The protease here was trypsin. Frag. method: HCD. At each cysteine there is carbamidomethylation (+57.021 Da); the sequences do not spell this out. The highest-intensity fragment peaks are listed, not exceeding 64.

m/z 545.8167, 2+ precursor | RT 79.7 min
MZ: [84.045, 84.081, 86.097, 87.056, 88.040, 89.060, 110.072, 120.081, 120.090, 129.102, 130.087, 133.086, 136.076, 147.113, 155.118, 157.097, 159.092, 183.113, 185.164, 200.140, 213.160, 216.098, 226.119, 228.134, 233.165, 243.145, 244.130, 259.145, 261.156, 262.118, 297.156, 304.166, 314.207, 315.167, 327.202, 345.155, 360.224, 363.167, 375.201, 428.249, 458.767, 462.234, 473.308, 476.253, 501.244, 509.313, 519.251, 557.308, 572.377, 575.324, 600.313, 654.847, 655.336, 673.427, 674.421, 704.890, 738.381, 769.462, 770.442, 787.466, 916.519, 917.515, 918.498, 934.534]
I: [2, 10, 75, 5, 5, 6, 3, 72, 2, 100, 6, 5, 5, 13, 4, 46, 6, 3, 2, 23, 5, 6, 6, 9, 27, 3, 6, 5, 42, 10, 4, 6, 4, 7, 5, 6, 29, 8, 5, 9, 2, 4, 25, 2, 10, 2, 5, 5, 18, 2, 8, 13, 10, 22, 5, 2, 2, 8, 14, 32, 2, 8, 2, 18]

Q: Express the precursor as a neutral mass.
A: 1089.619 Da, found by subtracting 1.00728 from the m/z and multiplying the difference by 2.

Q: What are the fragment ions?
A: 147.113 -> y1 | 261.156 -> y2 | 360.224 -> y3 | 473.308 -> y4 | 572.377 -> y5 | 673.427 -> y6 | 787.466 -> y7 | 934.534 -> y8 | 157.097 -> b1 | 304.166 -> b2 | 519.251 -> b4 | 130.087 -> y1-NH3 | 243.145 -> y2-H2O | 244.130 -> y2-NH3 | 769.462 -> y7-H2O | 770.442 -> y7-NH3 | 916.519 -> y8-H2O | 917.515 -> y8-NH3 | 458.767 -> y8-H2O++ | 501.244 -> b4-H2O | 600.313 -> b5-H2O | 129.102 -> a1 | 185.164 -> internal VI-CO | 213.160 -> internal VI | 216.098 -> internal NT | 262.118 -> internal FN | 297.156 -> internal NTV-H2O | 314.207 -> internal TVI | 315.167 -> internal NTV | 327.202 -> internal IVN | 345.155 -> internal FNT-H2O | 363.167 -> internal FNT | 428.249 -> internal NTVI | 462.234 -> internal FNTV | 84.081 -> immonium K-NH3 | 86.097 -> immonium L/I | 87.056 -> immonium N | 120.081 -> immonium F

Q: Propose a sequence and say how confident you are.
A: (carb)-LFNTVIVNK
How sure: confident

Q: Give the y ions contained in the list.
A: y1, y2, y3, y4, y5, y6, y7 and y8.